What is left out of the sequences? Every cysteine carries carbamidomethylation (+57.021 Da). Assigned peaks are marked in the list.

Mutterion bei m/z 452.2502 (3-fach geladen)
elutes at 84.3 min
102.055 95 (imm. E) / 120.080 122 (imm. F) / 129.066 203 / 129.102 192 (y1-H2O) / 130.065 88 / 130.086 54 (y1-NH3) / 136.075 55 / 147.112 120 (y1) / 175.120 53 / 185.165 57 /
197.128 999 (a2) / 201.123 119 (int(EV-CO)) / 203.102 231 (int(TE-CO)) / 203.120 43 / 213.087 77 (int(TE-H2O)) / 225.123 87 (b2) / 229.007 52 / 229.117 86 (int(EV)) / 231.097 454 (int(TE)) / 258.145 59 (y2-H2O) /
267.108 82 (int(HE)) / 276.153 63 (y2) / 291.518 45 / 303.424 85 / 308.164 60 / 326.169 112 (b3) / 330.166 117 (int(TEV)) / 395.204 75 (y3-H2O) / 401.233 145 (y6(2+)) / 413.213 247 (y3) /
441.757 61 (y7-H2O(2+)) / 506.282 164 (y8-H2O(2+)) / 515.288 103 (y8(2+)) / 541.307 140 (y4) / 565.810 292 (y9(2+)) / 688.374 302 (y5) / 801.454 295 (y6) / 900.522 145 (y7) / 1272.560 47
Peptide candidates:
* [Gln->pyro-Glu]-QITEVLFKHEK - high, 99%
Precursor error: -0.4 ppm
Matched intensity: 86%
Cleavages seen: 9 of 10
Protein match: Oligopeptide ABC transporter ATP-binding protein (BATR1942_03365, A0ABM5LUV5)
Protein's organism: Bacillus atrophaeus
Neutral mass: 1353.729 Da
Stretches of unproven order: Q1-I2

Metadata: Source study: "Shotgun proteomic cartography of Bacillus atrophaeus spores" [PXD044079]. The sample is from Bacillus atrophaeus ATCC 9372. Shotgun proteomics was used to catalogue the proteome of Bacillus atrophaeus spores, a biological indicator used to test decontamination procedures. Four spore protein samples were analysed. Sample conditions: strain: ATCC 9372; material: spores; extract: SDS-PAGE single band, trypsin digest. The protein sample was treated with trypsin for digestion. For these measurements the instrument was Q Exactive HF.